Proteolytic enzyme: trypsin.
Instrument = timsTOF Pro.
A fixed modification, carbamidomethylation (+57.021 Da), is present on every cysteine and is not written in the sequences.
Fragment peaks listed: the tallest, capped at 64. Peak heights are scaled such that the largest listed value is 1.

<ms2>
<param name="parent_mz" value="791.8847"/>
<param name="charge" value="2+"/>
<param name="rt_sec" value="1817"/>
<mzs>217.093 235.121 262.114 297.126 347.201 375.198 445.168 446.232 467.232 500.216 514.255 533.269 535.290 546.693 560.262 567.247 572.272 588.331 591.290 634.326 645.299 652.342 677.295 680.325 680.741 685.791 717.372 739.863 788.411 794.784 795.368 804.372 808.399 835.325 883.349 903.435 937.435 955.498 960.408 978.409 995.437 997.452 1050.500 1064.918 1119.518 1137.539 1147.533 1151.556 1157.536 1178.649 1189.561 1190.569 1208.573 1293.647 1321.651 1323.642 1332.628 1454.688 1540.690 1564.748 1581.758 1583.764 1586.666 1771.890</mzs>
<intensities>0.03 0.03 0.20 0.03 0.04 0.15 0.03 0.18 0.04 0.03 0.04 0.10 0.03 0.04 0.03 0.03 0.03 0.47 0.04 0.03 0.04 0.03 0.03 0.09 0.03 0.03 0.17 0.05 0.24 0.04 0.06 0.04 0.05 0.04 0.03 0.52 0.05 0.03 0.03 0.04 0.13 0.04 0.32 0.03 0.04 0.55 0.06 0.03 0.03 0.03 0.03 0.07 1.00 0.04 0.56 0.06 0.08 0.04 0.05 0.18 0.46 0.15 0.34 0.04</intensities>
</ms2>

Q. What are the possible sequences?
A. NFIASFDAEPSSAVK 99%

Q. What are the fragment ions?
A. 588.331 = y6; 717.372 = y7; 788.411 = y8; 903.435 = y9; 1050.500 = y10; 1137.539 = y11; 1208.573 = y12; 1321.651 = y13; 262.114 = b2; 375.198 = b3; 446.232 = b4; 533.269 = b5; 680.325 = b6; 795.368 = b7; 995.437 = b9; 1119.518 = y11-H2O; 560.262 = y11-H2O++; 1190.569 = y12-H2O; 978.409 = b9-NH3; 347.201 = a3; 652.342 = a6

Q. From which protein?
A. Uncharacterized protein (PDIGIT_LOCUS4791, A0A9W4XHE7), residues 233 to 247.

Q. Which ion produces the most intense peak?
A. m/z 1208.573, ion y12, the last 12 residues (ASFDAEPSSAVK), charge 1+.

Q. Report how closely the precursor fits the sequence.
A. The calculated m/z is 791.8910, so the error is -8.0 ppm.